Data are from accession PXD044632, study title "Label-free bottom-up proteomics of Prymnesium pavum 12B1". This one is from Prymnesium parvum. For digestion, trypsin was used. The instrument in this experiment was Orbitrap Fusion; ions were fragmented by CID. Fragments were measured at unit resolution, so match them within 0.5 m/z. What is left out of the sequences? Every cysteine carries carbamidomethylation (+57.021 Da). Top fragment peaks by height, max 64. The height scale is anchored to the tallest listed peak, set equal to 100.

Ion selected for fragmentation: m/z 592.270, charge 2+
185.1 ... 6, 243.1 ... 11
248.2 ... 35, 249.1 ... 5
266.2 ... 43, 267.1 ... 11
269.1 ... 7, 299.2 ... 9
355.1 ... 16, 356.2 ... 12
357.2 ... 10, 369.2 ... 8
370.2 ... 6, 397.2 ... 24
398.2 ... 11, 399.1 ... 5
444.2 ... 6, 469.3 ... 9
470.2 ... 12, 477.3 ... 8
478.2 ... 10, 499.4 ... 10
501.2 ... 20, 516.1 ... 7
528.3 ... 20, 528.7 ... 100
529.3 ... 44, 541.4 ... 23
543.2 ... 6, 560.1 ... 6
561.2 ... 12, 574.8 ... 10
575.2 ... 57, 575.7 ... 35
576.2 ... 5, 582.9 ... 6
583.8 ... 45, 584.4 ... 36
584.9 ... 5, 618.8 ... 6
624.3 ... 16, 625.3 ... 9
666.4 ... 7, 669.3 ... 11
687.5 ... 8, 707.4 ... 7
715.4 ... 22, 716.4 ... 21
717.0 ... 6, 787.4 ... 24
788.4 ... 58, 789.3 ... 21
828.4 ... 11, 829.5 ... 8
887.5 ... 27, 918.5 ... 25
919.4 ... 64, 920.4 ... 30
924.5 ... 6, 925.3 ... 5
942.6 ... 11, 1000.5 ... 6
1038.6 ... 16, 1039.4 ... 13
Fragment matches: 248.2 [b3-H2O]; 266.2 [b3]; 299.2 [y3-H2O]; 369.2 [a4]; 397.2 [b4]; 477.3 [y4]; 528.7 [y8²⁺]; 543.2 [b5-NH3]; 624.3 [y5]; 707.4 [b6]; 787.4 [y6]; 918.5 [y7]; 924.5 [b8]
Shortlist:
- GAHMYFCGLK (very high)
Modified residues: only the fixed ones; Chemical formula: C53H78N14O13S2; Monoisotopic mass: 1182.5314 Da; Share of listed intensity explained: 27%; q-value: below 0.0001; Precursor neutral mass: 1182.525 Da